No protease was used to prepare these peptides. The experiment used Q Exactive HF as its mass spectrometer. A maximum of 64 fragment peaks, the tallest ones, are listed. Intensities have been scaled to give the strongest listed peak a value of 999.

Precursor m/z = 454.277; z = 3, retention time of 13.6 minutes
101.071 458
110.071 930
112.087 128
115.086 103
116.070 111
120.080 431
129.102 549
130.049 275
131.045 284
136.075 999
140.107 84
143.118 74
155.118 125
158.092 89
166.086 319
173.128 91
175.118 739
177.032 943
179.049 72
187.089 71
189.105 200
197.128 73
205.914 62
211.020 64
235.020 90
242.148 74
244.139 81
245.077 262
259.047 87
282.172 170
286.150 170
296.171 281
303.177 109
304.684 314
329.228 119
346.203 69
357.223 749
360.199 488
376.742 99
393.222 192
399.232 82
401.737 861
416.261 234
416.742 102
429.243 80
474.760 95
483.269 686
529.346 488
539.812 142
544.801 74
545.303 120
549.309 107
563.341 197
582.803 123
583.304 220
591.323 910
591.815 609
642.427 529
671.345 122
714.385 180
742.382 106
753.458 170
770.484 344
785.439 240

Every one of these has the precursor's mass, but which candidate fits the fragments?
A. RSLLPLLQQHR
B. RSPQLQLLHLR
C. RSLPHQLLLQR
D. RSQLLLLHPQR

C, sequence RSLPHQLLLQR.

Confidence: 0.99
Assignments:
175.118 y1
303.177 y2
416.261 y3
529.346 y4
642.427 y5
770.484 y6
244.139 b2
357.223 b3
296.171 b5^2
360.199 b6^2
416.742 b7^2
158.092 y1-NH3
286.150 y2-NH3
399.232 y3-NH3
753.458 y6-NH3
329.228 a3
101.071 imm Q
110.071 imm H
112.087 imm R-NH3